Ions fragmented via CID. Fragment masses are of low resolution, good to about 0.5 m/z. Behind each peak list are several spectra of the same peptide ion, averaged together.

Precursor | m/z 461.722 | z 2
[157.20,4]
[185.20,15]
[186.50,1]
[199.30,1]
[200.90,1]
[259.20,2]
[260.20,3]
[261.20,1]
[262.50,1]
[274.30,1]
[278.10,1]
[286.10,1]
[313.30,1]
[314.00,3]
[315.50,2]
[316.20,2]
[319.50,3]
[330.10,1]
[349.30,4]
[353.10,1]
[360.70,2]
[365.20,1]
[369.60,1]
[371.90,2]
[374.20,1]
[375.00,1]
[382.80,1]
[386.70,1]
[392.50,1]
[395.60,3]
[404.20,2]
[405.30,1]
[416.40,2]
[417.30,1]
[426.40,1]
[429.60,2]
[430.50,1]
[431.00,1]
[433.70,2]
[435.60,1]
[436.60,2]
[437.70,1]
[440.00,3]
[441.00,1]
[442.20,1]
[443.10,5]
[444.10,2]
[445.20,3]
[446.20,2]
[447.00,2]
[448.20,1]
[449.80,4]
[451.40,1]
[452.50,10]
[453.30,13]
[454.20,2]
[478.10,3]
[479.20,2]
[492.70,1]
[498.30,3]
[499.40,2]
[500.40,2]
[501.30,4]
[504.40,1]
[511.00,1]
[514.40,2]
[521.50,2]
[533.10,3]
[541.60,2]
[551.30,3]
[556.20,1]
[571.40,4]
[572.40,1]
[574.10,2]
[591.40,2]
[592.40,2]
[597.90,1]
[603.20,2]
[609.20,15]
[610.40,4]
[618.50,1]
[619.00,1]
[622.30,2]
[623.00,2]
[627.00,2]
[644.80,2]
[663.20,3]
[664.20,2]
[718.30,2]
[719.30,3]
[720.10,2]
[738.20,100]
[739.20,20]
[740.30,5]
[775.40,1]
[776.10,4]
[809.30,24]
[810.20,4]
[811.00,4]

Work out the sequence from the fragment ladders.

The uncharged mass of the precursor at m/z 461.722 (2+) is 921.429 Da.

From a start of water plus a proton (19.018), the y ions read from the C-terminal end:
y(n) 349.30: +330.28 = an unread stretch
y(n) 478.10: +128.80 = E
y(n) 609.20: +131.10 = M
y(n) 738.20: +129.00 = E
y(n) 809.30: +71.10 = A
Spacing between the final y ion and MH+: 113.14 = L/I

Series: b; read from: N-terminus; start: a proton (1.007):
b2 185.20: +184.19 = a gap, perhaps A + L/I, or P + S
b3 314.00: +128.80 = E
b4 445.20: +131.20 = M
b5 574.10: +128.90 = E
The whole peptide (MH+ - H2O) lies 330.33 above the last b ion, matching an unread stretch

Reading, N- to C-terminus: LAEME(330.28 Da) (unresolved stretches are given as masses). Each L may be isoleucine.

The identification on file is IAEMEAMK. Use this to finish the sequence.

Gap 330.28 -> AMK (330.173)
Whole peptide: calculated 921.430 Da, measured 921.429.

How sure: 0.99
Peak labels:
157.20	a2
185.20	b2
314.00	b3
349.30	y3
445.20	b4
452.50	precursor-H2O²⁺
478.10	y4
574.10	b5
609.20	y5
738.20	y6
739.20	y6 iso1
809.30	y7
810.20	y7 iso1